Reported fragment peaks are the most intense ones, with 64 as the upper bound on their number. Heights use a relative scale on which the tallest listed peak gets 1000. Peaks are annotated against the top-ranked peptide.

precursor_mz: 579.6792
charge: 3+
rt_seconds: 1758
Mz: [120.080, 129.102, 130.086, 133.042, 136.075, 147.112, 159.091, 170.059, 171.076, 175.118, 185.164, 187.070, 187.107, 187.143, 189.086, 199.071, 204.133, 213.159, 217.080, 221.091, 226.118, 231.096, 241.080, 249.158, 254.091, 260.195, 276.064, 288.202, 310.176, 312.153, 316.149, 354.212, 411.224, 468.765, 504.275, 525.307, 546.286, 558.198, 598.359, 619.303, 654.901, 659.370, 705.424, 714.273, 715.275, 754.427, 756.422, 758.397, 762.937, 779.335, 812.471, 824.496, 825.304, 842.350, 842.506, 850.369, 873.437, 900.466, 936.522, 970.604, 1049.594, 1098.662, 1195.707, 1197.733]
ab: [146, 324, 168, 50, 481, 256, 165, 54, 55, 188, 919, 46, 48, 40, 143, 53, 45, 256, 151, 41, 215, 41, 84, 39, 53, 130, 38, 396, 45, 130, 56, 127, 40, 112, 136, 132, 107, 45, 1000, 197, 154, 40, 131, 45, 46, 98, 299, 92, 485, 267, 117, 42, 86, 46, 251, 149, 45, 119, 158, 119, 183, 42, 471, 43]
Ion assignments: 129.102 y1-H2O, 130.086 y1-NH3, 147.112 y1, 185.164 a2, 187.143 y3 2+, 189.086 int. DT-CO, 199.071 int. DT-H2O, 213.159 b2, 217.080 int. DT, 226.118 int. PQ, 260.195 y2, 310.176 b3-H2O, 316.149 int. VDT, 354.212 int. PQK, 411.224 b4-H2O, 598.359 y10 2+, 654.901 y11 2+, 705.424 y12 2+, 754.427 y13-NH3 2+, 762.937 y13 2+, 812.471 y14 2+, 824.496 y7-H2O, 842.506 y7, 970.604 y8, 1098.662 y9, 1195.707 y10
Putative peptide: LVDTLPQKPRESIIK (0.99)
Mods: none
Molecular formula: C78H137N21O23
Precursor mass error: -2.2 ppm
Taxon: Homo sapiens

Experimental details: Species sampled: Homo sapiens. Sample conditions: material: urine; method: MStern blot, Q Exactive, 75 min gradient, DDA. The enzyme used for digestion was trypsin. Peptide fragmentation: HCD.